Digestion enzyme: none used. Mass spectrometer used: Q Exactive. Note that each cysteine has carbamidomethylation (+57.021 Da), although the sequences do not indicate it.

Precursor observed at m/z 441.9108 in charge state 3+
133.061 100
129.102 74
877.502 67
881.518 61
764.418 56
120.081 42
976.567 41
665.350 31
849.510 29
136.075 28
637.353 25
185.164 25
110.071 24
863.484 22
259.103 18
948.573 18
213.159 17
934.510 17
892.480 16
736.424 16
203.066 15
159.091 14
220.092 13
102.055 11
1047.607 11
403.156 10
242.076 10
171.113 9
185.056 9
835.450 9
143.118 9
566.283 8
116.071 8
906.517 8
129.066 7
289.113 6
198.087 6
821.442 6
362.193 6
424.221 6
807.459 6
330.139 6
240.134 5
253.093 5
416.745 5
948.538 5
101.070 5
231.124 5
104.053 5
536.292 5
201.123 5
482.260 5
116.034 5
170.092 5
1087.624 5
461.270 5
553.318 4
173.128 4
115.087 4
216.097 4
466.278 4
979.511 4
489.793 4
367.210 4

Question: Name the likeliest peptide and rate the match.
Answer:
1. GGKHWVVIVAGSN - 99%

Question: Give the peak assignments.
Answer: 133.061 y1, 220.092 y2, 566.283 b5, 665.350 b6, 764.418 b7, 877.502 b8, 976.567 b9, 1047.607 b10, 116.034 y1-NH3, 203.066 y2-NH3, 259.103 y3-H2O, 330.139 y4-H2O, 362.193 b4-H2O, 637.353 a6, 736.424 a7, 849.510 a8, 948.573 a9, 101.070 internal AG-CO, 129.066 internal AG, 143.118 internal VA-CO, 171.113 internal VA, 185.164 internal VI-CO, 198.087 internal AGS-H2O, 213.159 internal VI, 216.097 internal AGS, 110.071 imm. H, 159.091 imm. W

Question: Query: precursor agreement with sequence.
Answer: The calculated m/z is 441.9104, so the error is +0.8 ppm.

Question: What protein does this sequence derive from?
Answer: Legumain (Lgmn, O89017), residues 28 to 40.

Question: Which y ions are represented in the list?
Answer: y1 and y2.